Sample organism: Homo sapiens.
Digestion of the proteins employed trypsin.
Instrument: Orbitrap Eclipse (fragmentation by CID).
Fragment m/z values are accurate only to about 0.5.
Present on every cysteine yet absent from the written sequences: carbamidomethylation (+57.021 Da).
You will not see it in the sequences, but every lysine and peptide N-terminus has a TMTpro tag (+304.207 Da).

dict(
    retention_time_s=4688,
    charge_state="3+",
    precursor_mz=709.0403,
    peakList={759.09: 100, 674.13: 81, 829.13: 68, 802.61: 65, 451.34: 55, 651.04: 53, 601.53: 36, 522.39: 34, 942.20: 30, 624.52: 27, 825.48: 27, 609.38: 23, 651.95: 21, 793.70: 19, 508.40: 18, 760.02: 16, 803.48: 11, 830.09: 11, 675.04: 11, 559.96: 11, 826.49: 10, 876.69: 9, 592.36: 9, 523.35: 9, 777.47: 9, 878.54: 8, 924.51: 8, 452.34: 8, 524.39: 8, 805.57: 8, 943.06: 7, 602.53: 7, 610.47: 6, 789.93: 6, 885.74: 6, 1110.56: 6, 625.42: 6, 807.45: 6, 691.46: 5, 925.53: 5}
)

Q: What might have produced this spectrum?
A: LETETHWVPVSWLHS
Certainty: firm

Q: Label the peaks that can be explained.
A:
674.13,b(14)+++
651.04,b(8)++
601.53,b(7)++
942.20,b(13)++
624.52,y(10)++
825.48,y(7)+
508.40,b(6)++
826.49,y(7)+ M+1
876.69,b(12)-H2O++
592.36,b(7)-H2O++
777.47,b(4)+
878.54,b(5)+
924.51,y(8)+
789.93,y(13)++
885.74,b(12)++
1110.56,y(9)+
807.45,y(7)-H2O+
925.53,y(8)+ M+1

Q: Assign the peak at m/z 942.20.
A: m/z 942.20: b(13)++, the first 13 residues (LETETHWVPVSWL), charge 2+.

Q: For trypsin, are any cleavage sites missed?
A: No missed cleavages.

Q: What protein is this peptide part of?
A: MAGUK p55 subfamily member 7 (MPP7, Q5T2T1), residues 562 to 576.